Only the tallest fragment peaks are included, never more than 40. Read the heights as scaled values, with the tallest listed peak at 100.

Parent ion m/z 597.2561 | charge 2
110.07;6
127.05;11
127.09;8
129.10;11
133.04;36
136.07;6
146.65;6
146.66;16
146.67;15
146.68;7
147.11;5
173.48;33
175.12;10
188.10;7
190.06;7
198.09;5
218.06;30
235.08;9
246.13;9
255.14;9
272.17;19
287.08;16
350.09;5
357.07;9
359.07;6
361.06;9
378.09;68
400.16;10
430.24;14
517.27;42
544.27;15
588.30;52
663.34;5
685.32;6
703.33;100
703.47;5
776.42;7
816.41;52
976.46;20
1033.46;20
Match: C[Carbamidomethyl]GC[Carbamidomethyl]LDASGTPR (0.99)
Mods: carbamidomethylation on C1 and carbamidomethylation on C3; Formula: C45H76N16O18S2; Monoisotopic mass: 1192.4965 Da; Mass error: +1.0 ppm; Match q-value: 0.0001; From protein: Mucin-2 (H4Q32_018639, A0ABQ8LCS0); Location: 2061-2071; Residues whose order the peaks leave open: G8-T9
Peaks accounted for: {"133.04": "a1", "175.12": "y1", "190.06": "a2", "218.06": "b2", "255.14": "y2-NH3", "272.17": "y2", "350.09": "a3", "378.09": "b3", "430.24": "y4", "517.27": "y5", "588.30": "y6", "685.32": "y7-H2O", "703.33": "y7", "816.41": "y8", "1033.46": "y10"}

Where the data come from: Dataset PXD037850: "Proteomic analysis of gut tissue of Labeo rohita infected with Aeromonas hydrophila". The sample material stems from Labeo rohita. Sample conditions: material: intestine tissue; treatment: vehicle (PBS injection); time: 48 hours post infection. For digestion, trypsin was used. The instrument was Orbitrap Fusion, and the fragmentation method was HCD.